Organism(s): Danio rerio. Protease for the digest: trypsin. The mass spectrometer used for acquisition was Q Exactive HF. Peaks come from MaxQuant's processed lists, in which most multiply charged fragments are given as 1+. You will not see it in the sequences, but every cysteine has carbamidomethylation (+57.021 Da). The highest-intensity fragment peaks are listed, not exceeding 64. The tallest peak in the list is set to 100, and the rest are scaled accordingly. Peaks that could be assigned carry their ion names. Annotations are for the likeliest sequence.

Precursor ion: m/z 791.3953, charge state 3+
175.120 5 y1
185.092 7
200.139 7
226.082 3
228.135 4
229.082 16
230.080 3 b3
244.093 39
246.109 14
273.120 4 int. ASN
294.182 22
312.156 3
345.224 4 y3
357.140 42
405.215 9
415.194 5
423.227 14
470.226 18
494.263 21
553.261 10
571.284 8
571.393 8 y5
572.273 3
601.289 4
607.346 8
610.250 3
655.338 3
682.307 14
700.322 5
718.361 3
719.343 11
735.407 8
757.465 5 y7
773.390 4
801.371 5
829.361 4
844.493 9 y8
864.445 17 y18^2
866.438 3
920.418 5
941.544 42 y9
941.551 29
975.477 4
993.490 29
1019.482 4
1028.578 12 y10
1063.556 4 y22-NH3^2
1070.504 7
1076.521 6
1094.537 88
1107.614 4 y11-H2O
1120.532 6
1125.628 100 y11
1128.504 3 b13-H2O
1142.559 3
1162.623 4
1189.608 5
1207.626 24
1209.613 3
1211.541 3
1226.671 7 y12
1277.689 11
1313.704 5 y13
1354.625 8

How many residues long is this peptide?
It contains 25 residues.

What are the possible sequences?
GGDNSTIAASNASTPSPSADLLGLR
P(correct): 0.99

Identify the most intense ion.
The peak at m/z 1125.628 is y11: the last 11 residues (PSPSADLLGLR), charge 1+.

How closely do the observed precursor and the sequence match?
The error is +1.1 ppm, given a calculated m/z of 791.3945.